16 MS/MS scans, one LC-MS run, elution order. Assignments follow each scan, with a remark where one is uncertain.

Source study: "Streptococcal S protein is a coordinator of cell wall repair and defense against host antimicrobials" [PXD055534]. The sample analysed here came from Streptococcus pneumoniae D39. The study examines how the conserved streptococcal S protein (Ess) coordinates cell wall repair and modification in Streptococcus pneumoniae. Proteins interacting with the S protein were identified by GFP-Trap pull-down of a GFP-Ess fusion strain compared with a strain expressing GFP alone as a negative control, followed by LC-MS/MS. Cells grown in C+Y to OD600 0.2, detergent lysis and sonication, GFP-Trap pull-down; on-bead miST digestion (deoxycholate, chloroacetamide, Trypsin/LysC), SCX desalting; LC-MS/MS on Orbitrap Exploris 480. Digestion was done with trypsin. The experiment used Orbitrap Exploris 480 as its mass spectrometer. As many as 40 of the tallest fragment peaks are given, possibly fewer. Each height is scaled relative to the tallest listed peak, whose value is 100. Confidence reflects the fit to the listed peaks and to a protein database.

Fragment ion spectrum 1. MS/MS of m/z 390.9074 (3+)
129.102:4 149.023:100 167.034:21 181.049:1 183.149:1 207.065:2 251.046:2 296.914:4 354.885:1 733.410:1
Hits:
1. VKPIESIKEK (prob. 60%)
Peak labels:
y6 733.410
y1-H2O 129.102

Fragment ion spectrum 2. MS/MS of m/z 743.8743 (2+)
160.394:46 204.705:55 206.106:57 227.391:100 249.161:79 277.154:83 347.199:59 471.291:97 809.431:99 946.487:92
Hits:
1. IYYTHSNHPGGLK (prob. 90%)
Peak labels:
y5 471.291
y8 809.431
y9 946.487
b2 277.154
a2 249.161

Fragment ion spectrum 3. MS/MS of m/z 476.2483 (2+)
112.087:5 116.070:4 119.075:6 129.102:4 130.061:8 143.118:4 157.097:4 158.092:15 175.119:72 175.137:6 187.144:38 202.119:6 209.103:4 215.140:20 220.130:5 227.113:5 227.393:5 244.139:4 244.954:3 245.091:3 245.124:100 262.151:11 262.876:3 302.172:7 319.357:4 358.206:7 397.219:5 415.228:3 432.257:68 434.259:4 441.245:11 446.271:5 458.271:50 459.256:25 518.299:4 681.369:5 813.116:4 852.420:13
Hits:
1. VGNYELTR (prob. 80%)
Peak labels:
y1 175.119
y7 852.420
b2 157.097
y1-NH3 158.092
a2 129.102
immonium R-NH3 112.087

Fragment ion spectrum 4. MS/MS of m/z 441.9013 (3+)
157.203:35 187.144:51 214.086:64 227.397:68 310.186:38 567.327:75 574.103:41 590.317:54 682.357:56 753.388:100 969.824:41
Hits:
1. VQETIADYTKR (prob. 90%)
Peak labels:
y4 567.327
y5 682.357
y6 753.388

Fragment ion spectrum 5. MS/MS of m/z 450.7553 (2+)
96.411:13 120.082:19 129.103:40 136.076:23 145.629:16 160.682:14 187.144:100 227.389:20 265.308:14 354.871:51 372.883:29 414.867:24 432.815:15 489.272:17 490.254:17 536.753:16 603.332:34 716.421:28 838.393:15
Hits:
1. SPILVDEK (prob. 85%)
Peak labels:
y4 490.254
y5 603.332
y6 716.421
y1-H2O 129.103

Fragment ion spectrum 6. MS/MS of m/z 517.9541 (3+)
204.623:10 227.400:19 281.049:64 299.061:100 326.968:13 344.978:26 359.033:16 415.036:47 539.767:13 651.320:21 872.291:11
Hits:
1. VREEHIGQEITLK (prob. 60%)
Peak labels:
b5 651.320
b9++ 539.767

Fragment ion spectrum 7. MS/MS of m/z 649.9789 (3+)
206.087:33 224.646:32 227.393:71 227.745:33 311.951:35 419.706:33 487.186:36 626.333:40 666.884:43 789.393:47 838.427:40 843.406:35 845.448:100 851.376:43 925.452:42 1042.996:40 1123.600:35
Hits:
1. GM(+15.99)VGSDYVVVSPDHGGVTR (prob. 60%)
Peak labels:
y6 626.333
y8 838.427
y8++ 419.706
y9 925.452
y11 1123.600

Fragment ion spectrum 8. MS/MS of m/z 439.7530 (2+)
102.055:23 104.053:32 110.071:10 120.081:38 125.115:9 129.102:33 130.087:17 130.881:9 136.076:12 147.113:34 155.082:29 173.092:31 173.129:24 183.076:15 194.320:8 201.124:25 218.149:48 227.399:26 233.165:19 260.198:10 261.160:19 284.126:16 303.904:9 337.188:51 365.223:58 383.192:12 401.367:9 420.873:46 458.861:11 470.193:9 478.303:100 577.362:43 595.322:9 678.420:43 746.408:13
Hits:
1. EATVLFAK (prob. 98%)
Peak labels:
y1 147.113
y2 218.149
y3 365.223
y4 478.303
y5 577.362
y6 678.420
y1-H2O 129.102
y1-NH3 130.087
y2-NH3 201.124
b2-H2O 183.076
b3-H2O 284.126
b4-H2O 383.192
a1 102.055
a2 173.092
internal LF-CO 233.165
internal LF 261.160
immonium F 120.081

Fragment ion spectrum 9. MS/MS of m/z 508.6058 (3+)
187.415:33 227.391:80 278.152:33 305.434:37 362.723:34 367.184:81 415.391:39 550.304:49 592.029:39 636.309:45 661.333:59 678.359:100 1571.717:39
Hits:
1. ALHQGEPIQDFIR (prob. 90%)
Peak labels:
y4 550.304
y5 678.359
b6 636.309
b7++ 367.184
y5-NH3 661.333

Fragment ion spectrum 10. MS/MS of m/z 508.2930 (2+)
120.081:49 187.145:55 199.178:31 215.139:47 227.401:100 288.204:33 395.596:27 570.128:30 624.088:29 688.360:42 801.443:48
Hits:
1. TLLIDGDIR (prob. 85%)
Peak labels:
y2 288.204
y6 688.360
y7 801.443
b2 215.139
a2 187.145

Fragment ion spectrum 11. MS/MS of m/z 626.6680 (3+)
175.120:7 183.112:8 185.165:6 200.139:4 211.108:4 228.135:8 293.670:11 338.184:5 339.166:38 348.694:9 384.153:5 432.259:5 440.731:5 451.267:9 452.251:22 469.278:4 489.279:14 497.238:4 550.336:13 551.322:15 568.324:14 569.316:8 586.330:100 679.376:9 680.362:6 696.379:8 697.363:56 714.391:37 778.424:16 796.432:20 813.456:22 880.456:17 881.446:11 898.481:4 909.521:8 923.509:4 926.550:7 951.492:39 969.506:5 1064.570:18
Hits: unknown

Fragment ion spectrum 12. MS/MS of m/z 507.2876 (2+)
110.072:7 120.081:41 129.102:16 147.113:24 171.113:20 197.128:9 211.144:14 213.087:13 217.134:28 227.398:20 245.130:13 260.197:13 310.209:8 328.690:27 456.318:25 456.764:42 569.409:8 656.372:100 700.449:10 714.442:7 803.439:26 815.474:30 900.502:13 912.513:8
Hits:
1. TPDMLPVLK (prob. 99%)
Peak labels:
y1 147.113
y2 260.197
y4 456.318
y5 569.409
y6 700.449
y7 815.474
y8 912.513
y8++ 456.764
y1-H2O 129.102
a2 171.113

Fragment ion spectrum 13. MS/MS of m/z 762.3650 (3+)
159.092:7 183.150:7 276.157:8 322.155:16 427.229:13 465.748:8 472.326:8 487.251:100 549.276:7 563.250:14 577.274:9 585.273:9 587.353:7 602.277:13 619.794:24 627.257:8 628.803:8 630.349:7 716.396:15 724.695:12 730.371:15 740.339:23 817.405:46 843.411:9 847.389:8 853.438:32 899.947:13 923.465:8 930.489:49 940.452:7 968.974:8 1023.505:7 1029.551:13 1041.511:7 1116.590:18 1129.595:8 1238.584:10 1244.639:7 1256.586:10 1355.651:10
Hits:
1. WYAEKEYADYLHEDLAIR (prob. 90%)
Peak labels:
y4 472.326
y5 587.353
y6 716.396
y7 853.438
y7++ 427.229
y9 1129.595
y10 1244.639
y17-NH3++ 1041.511
a2 322.155
immonium W 159.092

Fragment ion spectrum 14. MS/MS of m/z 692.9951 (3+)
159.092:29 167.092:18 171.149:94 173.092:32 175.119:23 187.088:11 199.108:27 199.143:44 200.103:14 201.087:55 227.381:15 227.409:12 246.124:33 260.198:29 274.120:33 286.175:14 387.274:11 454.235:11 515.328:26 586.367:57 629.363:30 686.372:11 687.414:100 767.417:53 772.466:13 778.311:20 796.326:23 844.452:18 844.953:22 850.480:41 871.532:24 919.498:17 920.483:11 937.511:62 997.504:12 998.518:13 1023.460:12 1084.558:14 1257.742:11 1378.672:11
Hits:
1. VVSWYDNEM(+15.99)SYTAQLVR (prob. 98%)
Peak labels:
y1 175.119
y3 387.274
y4 515.328
y5 586.367
y6 687.414
y7 850.480
y8 937.511
y9 1084.558
b2 199.143
b3 286.175
y8-H2O 919.498
y8-NH3 920.483
a2 171.149
internal TA 173.092
internal AQ 200.103
internal SW-CO 246.124
internal SW 274.120
immonium W 159.092

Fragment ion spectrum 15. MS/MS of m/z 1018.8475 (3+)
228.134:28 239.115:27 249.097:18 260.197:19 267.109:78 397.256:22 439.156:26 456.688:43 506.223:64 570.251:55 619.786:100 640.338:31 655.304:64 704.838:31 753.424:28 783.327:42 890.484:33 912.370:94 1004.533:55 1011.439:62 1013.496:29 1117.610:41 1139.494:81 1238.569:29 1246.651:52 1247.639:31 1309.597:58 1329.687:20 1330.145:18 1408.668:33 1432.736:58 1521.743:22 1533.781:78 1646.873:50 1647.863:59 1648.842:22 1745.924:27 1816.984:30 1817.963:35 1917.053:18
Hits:
1. HEGDTGSVEVQVAVLTWEINHLNEHIK (prob. 99%)
Peak labels:
y2 260.197
y3 397.256
y5 640.338
y6 753.424
y7 890.484
y8 1004.533
y9 1117.610
y10 1246.651
y11 1432.736
y12 1533.781
y13 1646.873
y14 1745.924
y15 1816.984
b2 267.109
b4 439.156
b8 783.327
b9 912.370
b9++ 456.688
b10 1011.439
b10++ 506.223
b11 1139.494
b11++ 570.251
b12 1238.569
b12++ 619.786
b13 1309.597
b13++ 655.304
b14 1408.668
b14++ 704.838
b15 1521.743
b2-H2O 249.097
a2 239.115
internal VQ 228.134
y13 M+1 1647.863

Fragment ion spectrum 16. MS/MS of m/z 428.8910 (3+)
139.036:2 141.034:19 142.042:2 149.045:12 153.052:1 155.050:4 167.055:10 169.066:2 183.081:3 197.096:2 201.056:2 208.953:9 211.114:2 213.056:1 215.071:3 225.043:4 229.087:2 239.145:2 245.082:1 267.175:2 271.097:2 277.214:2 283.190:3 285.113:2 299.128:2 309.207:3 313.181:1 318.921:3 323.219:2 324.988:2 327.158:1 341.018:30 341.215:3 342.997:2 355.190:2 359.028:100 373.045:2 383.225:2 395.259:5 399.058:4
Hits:
1. SALEFAEAYRK (prob. 45%)
Peak labels: no ion series assigned